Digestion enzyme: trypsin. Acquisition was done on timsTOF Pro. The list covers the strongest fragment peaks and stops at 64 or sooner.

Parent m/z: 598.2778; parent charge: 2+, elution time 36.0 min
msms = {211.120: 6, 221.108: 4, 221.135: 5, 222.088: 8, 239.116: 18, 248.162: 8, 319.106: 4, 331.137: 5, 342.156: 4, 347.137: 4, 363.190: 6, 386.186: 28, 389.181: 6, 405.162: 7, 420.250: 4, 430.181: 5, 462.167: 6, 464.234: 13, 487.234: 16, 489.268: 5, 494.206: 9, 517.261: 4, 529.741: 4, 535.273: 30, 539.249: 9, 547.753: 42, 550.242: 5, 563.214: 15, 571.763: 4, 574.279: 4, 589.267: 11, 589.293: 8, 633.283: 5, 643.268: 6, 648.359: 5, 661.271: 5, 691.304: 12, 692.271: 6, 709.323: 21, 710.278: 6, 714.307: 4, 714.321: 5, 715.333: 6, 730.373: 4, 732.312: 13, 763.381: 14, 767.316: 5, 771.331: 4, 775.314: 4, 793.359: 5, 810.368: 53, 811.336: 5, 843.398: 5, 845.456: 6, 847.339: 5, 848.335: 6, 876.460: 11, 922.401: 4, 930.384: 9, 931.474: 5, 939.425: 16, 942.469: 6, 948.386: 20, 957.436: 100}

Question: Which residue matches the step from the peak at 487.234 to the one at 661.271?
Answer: Gap of 174.037 observed, consistent with residue mass 174.046 for cysteine (C) with propionamide.

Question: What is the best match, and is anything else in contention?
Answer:
#1 THFTC(pam)ATDTK [near certain]

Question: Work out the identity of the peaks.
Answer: 211.120 (a2); 239.116 (b2); 248.162 (y2); 331.137 (b5²⁺); 347.137 (internal-TC(pam)A); 363.190 (y3); 386.186 (b3); 462.167 (internal-C(pam)ATD); 464.234 (y4); 487.234 (b4); 494.206 (internal-FTC(pam)A); 517.261 (y5-H2O); 535.273 (y5); 547.753 (y9²⁺); 589.267 (precursor-H2O²⁺); 633.283 (a5); 643.268 (b5-H2O); 661.271 (b5); 691.304 (y6-H2O); 709.323 (y6); 714.307 (b6-H2O); 732.312 (b6); 810.368 (y7); 930.384 (b8-H2O); 939.425 (y8-H2O); 948.386 (b8); 957.436 (y8)